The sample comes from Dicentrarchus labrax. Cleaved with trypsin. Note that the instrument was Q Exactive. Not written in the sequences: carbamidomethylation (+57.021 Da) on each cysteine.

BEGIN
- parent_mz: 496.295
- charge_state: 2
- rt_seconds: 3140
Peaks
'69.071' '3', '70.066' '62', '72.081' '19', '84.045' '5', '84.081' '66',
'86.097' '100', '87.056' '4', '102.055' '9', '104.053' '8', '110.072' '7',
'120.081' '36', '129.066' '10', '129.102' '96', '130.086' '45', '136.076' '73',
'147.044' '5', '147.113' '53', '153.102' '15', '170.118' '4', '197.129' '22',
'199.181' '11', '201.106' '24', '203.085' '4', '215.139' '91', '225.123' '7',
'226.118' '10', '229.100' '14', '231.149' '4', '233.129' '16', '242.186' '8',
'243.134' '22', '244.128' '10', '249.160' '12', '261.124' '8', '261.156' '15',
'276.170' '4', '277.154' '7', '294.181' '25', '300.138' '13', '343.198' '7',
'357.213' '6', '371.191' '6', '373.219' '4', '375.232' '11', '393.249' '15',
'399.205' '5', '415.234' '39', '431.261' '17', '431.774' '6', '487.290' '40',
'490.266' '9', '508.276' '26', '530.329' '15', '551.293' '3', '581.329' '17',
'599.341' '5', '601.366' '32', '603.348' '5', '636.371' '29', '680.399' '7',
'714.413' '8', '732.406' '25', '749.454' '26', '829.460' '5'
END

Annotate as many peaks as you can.
147.113 (y1 +K) | 294.181 (y2 +F) | 393.249 (y3 +V) | 508.276 (y4 +D) | 636.371 (y5 +K) | 749.454 (y6 +I) | 375.232 (y6++) | 431.774 (y7++ +I) | 243.134 (b2 +EI) | 599.341 (b5 +IKD) | 129.102 (y1-H2O) | 130.086 (y1-NH3) | 276.170 (y2-H2O) | 277.154 (y2-NH3) | 490.266 (y4-H2O) | 225.123 (b2-H2O) | 581.329 (b5-H2O) | 680.399 (b6-H2O) | 102.055 (a1) | 215.139 (a2) | 487.290 (p-H2O++) | 242.186 (int IK) | 244.128 (int KD) | 343.198 (int KDV) | 357.213 (int IKD) | 72.081 (imm. V) | 84.045 (imm. E-H2O) | 84.081 (imm. K-NH3) | 86.097 (imm. L/I) | 120.081 (imm. F)

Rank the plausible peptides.
1. EIIKDVFK [99%]